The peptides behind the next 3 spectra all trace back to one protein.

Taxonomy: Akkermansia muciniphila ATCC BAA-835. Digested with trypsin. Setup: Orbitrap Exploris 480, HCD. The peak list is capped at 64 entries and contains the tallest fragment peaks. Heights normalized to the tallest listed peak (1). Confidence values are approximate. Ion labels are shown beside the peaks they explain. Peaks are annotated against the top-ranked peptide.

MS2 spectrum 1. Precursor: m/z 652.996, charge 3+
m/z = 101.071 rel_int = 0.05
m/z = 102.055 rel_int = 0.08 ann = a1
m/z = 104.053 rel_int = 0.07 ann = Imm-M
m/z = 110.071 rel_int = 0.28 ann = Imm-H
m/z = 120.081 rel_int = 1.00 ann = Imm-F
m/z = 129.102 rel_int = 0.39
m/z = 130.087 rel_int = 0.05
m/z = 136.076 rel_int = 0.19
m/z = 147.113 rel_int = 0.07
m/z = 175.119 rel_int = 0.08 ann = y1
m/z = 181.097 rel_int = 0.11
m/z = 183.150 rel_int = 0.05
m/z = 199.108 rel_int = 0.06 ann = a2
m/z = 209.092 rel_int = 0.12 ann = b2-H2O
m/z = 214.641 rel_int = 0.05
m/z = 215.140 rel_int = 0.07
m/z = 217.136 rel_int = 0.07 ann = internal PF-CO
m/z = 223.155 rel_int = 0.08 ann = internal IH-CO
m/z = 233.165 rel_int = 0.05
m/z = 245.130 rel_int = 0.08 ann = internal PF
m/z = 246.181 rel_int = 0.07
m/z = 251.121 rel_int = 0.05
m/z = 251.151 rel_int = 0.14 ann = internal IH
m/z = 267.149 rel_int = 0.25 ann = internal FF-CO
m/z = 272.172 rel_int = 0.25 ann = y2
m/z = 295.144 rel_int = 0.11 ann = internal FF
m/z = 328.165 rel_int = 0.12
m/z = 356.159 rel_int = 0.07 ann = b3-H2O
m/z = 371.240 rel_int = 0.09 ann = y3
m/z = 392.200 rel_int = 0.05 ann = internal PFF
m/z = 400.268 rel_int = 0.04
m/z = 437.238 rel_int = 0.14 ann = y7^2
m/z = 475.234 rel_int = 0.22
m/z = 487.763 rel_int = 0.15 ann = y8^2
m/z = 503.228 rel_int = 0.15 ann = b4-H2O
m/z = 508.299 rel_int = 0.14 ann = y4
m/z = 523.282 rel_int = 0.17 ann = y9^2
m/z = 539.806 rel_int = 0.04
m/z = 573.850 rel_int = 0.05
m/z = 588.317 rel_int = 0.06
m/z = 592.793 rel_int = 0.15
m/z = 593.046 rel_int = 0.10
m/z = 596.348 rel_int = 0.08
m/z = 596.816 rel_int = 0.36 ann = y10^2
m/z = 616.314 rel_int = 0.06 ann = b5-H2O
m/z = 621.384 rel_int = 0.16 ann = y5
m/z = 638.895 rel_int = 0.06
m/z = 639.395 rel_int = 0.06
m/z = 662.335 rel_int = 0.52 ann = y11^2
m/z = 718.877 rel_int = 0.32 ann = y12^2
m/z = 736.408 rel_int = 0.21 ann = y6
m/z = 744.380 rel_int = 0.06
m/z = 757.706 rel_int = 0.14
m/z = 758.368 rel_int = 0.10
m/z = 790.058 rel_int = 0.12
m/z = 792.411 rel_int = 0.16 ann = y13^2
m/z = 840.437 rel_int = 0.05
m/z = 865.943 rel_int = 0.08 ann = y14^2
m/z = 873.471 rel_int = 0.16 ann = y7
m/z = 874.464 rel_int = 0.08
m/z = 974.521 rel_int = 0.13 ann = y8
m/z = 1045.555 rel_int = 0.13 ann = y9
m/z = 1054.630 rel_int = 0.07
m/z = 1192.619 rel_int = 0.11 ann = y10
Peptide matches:
  EPFFLMFATHDIHVPR (confidence 0.99)

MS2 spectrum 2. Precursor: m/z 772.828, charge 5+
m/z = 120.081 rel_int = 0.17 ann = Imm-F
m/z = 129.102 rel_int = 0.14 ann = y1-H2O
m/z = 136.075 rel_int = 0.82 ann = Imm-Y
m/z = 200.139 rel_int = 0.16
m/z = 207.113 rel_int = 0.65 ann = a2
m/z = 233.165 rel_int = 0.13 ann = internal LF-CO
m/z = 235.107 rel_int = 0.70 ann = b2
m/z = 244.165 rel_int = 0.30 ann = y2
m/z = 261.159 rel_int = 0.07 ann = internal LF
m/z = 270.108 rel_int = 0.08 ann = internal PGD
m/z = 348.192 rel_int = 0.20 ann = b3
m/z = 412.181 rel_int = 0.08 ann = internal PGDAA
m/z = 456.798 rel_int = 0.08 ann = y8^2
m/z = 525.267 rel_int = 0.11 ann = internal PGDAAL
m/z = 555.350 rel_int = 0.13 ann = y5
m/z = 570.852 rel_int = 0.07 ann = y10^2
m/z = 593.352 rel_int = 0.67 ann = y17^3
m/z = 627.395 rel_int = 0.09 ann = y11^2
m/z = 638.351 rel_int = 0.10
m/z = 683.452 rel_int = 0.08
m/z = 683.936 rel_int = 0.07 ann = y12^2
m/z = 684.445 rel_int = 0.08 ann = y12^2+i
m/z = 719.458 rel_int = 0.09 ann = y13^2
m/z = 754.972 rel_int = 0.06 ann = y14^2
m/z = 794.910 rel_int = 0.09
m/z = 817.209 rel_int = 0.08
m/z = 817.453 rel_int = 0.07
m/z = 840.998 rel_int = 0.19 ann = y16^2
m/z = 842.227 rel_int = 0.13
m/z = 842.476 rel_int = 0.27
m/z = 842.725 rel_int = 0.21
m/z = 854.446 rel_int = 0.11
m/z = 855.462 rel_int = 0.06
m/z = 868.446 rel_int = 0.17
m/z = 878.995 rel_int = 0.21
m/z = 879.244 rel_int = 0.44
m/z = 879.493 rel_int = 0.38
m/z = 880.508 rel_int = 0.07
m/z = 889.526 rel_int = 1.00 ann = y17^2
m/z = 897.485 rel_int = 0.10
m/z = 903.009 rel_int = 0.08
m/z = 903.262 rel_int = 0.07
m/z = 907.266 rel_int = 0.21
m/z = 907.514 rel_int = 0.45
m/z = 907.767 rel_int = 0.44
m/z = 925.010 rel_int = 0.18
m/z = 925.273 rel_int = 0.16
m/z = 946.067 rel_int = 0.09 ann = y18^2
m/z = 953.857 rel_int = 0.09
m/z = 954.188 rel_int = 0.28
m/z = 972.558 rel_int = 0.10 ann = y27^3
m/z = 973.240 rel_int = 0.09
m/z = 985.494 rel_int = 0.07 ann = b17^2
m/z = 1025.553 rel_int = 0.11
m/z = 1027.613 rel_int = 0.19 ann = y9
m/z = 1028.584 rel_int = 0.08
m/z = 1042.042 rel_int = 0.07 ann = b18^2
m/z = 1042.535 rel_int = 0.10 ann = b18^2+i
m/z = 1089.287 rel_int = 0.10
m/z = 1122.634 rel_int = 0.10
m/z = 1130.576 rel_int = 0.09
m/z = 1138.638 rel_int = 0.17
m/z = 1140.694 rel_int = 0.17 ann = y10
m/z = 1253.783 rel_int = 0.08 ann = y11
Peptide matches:
  YALFTGEYPWRKEGTGILPGDAALIIDTKKPTLPK (confidence 0.99)

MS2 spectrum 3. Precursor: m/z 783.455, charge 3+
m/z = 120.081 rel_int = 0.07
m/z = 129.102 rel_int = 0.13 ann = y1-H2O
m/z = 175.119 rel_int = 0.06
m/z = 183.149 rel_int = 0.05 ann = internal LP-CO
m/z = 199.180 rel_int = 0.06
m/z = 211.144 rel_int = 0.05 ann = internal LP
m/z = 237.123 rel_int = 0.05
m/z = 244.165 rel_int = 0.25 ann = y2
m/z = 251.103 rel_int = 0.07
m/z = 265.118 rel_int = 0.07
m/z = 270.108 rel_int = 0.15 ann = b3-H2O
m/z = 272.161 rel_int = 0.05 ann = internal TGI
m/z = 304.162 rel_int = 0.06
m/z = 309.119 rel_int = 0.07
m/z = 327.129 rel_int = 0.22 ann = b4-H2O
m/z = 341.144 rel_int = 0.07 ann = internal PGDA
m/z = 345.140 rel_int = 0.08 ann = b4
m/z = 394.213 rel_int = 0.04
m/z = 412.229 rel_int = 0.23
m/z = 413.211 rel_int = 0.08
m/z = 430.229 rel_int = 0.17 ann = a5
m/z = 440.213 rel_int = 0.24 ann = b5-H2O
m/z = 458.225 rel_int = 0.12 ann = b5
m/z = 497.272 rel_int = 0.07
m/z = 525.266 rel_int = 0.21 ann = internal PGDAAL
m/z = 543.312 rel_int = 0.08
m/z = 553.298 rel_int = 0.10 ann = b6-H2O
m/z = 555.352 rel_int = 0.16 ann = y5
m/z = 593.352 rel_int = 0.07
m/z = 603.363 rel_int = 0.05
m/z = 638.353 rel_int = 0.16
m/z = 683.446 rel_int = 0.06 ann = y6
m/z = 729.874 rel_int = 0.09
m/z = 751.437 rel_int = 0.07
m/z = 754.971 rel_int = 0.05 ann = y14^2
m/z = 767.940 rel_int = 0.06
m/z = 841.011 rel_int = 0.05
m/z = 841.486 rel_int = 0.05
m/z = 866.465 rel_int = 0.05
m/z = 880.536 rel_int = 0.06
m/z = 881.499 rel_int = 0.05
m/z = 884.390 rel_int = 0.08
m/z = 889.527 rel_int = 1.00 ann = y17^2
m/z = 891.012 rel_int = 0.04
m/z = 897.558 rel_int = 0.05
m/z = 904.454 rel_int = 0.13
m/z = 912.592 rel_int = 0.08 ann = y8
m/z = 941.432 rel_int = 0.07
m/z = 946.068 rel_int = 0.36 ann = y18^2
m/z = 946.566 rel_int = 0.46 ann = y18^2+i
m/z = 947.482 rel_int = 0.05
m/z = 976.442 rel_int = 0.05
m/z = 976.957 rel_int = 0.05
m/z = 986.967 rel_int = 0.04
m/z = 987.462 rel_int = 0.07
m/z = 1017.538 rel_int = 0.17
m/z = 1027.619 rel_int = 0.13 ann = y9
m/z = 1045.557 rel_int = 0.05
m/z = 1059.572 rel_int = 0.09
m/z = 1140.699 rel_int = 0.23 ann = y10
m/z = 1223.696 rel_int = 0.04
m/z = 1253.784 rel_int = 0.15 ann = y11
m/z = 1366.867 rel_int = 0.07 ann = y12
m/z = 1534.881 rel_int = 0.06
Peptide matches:
  EGTGILPGDAALIIDTKKPTLPK (confidence 0.99)

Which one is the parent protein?
Sulfatase (Amuc_0121, B2ULS2).

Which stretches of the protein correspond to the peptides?
YALFTGEYPWRKEGTGILPGDAALIIDTKKPTLPK (83-117), EGTGILPGDAALIIDTKKPTLPK (95-117), EPFFLMFATHDIHVPR (266-281).

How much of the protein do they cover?
They account for 51 of the protein's 526 residues (10%).